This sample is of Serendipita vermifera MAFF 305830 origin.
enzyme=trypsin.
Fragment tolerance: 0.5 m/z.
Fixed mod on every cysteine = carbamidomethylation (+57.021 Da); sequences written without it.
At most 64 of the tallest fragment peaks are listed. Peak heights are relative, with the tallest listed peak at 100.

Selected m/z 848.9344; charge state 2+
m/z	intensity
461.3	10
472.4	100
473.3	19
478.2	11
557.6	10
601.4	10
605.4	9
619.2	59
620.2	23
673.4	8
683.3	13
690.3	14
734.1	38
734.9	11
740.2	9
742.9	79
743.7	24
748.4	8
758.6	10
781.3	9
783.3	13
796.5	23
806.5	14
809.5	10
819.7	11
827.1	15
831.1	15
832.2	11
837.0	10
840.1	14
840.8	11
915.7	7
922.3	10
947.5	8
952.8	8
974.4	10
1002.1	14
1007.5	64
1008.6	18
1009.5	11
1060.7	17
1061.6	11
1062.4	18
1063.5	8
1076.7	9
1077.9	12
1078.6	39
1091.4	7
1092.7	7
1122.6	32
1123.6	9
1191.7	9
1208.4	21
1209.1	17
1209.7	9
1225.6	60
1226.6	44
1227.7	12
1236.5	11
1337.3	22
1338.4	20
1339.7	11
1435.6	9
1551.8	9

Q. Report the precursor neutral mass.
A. Multiplying (m/z − 1.00728) by 2 gives a neutral mass of 1695.854 Da.

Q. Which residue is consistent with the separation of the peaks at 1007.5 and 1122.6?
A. They sit 115.1 apart, and that matches aspartate (D) (residue mass 115.0).

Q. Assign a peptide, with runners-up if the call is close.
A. LVFTNDPQYFPLDK
Confidence in the match: 99%

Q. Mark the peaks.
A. {"472.4": "y4", "742.9": "y12(2+)", "1007.5": "y8", "1225.6": "b10", "619.2": "y5", "1226.6": "b10 M+1", "1078.6": "b9", "734.1": "y12-18(2+)", "1122.6": "y9", "620.2": "y5 M+1", "473.3": "y4 M+1", "1008.6": "y8 M+1", "1060.7": "b9-18", "840.1": "prec-18(2+)", "690.3": "b6", "1236.5": "y10", "1061.6": "b9-18 M+1", "601.4": "y5-18", "461.3": "b4", "1123.6": "y9 M+1", "1435.6": "b12", "673.4": "b6-17", "915.7": "b8"}

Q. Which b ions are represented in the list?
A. b4, b6, b8, b9, b10 and b12.

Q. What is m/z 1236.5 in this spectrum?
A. Peak at m/z 1236.5, assigned y10: the last 10 residues (NDPQYFPLDK), charge 1+.

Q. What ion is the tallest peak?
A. That's y4 at m/z 472.4, in other words the last 4 residues (PLDK), charge 1+.